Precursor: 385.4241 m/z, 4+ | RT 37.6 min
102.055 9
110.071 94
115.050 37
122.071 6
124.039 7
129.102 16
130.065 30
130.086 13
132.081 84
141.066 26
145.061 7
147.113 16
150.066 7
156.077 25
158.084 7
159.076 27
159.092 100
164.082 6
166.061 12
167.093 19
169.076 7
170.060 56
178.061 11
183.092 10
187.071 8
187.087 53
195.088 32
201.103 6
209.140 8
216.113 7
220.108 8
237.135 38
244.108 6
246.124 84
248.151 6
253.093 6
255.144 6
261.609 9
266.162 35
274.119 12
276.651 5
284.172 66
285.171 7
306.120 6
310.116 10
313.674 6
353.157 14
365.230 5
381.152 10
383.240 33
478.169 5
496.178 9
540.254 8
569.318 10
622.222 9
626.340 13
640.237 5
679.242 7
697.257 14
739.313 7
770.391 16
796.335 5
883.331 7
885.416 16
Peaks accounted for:
mz,ion
147.113,y1 +K
284.172,y2 +H
383.240,y3 +V
569.318,y4 +W
626.340,y5 +G
313.674,y5^2
770.391,y7 +GS
885.416,y8 +N(+0.98)
540.254,y10^2 +GH
274.119,b2 +SW
129.102,y1-H2O
130.086,y1-NH3
266.162,y2-H2O
365.230,y3-H2O
276.651,y4-NH3^2
246.124,a2
310.116,int. GHN(+0.98)
381.152,int. GEGH
102.055,immonium E
110.071,immonium H
159.092,immonium W
Sequence: SWGEGHN(+0.98)GSGWVHK, probability 0.98
Modified residues: deamidation on N7
Elemental formula: C68H91N21O21
Calculated mass: 1537.6698 Da
Error: -1.7 ppm
Explained intensity: 46%
Bond coverage: 9 of 13
Residues the ladder does not order: S1-W2, G3-E4, G5-H6, G8-S9

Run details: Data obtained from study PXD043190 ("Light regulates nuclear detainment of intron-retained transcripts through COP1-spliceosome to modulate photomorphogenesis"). Organism of origin: Arabidopsis thaliana. Cleaved with trypsin. Spectra were recorded on Orbitrap Fusion using HCD fragmentation.